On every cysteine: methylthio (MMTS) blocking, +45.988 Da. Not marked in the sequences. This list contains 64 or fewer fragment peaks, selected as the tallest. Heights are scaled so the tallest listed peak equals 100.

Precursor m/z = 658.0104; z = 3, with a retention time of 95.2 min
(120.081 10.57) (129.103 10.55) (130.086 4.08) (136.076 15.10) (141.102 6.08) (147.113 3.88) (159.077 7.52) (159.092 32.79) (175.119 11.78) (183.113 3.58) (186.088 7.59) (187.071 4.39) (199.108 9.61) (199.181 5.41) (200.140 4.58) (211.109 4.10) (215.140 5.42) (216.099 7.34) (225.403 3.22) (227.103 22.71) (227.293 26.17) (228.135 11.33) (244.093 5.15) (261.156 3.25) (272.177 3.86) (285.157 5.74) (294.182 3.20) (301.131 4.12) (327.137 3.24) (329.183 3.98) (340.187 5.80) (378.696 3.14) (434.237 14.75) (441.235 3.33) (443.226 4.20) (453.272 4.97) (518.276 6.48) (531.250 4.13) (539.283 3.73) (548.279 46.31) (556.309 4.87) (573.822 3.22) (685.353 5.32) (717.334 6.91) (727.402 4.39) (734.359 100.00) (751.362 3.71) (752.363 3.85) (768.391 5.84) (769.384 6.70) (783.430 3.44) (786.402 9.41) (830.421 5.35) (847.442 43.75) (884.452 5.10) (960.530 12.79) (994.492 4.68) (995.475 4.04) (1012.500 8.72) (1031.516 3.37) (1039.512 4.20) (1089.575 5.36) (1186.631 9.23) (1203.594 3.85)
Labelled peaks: 175.119 -> y(1), 434.237 -> y(4), 548.279 -> y(5), 734.359 -> y(6), 847.442 -> y(7), 960.530 -> y(8), 1089.575 -> y(9), 1186.631 -> y(10), 228.135 -> b(2), 329.183 -> b(3), 443.226 -> b(4), 556.309 -> b(5), 685.353 -> b(6), 786.402 -> b(7), 1012.500 -> b(9), 531.250 -> y(5)-17, 717.334 -> y(6)-17, 830.421 -> y(7)-17, 211.109 -> b(2)-17, 539.283 -> b(5)-17, 768.391 -> b(7)-18, 994.492 -> b(9)-18, 995.475 -> b(9)-17, 200.140 -> a(2), 159.077 -> int(SA), 199.108 -> int(TP), 216.099 -> int(NT), 227.103 -> int(PE), 301.131 -> int(WN), 340.187 -> int(PEI), 441.235 -> int(LETP), 453.272 -> int(PEII), 159.092 -> W immonium
Peptide: LNTNLETPEIIWNSATR [0.99]
Mods: none
Theoretical neutral mass: 1971.0062 Da
Precursor error: +1.6 ppm
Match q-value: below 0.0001
Observed mass: 1971.009 Da
Stretches of unproven order: L1-N2, S14-T16

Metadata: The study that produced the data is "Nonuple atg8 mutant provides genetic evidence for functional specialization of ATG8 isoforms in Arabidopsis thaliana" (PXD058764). The biological material was derived from Arabidopsis thaliana. Protease: trypsin. Fragmentation was carried out by HCD, with Orbitrap Exploris 480 as the instrument.